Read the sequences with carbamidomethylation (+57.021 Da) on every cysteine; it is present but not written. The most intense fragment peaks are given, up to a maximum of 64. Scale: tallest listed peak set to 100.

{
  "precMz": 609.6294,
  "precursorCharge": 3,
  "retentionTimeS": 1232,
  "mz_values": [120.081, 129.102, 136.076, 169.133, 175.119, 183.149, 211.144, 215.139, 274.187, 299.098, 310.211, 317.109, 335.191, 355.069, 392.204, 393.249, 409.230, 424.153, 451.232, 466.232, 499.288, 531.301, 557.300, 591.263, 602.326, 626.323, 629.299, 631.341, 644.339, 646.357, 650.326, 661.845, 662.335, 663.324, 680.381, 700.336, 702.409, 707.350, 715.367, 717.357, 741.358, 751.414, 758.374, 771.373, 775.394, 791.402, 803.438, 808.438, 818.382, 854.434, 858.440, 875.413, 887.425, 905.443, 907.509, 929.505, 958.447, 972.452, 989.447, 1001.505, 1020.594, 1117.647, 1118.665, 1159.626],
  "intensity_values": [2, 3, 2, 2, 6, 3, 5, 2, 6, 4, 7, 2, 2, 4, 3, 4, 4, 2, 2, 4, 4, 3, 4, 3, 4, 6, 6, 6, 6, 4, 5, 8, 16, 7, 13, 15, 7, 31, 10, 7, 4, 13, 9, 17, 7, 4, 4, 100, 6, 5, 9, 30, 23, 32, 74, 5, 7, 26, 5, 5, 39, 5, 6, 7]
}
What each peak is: 175.119 = y1 | 451.232 = y3 | 650.326 = y6 | 707.350 = y7 | 905.443 = y9 | 591.263 = y11(2+) | 499.288 = b4 | 646.357 = b5 | 775.394 = b6 | 887.425 = y9-18 | 758.374 = b6-17 | 858.440 = b7-64 | 818.382 = b15-17(2+) | 424.153 = internal-FEM(+15.99) | 120.081 = imm F
Suggested sequence: KEQIFEM(+15.99)PTGGAAIM(+31.99)R (0.90)
Mods: oxidation on M7 and dioxidation on M15
Molecular formula: C77H127N21O26S2
Calculated monoisotopic mass: 1825.8703 Da
Intensity explained: 22%
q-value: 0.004
Taxon: Chlamydomonas reinhardtii
Observed mass: 1825.866 Da
Order not fixed by the main ion series: K1-I4, P8-T9, G11-A13, I14-M15

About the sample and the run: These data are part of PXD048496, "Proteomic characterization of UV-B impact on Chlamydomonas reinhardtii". The sample derives from Chlamydomonas reinhardtii. Recorded for this sample: material: cells, membrane-enriched pellet; treatment: UV-B; time: 16 h; medium: High Salt Medium. Digestion of the proteins employed trypsin. Data acquired on Q Exactive HF.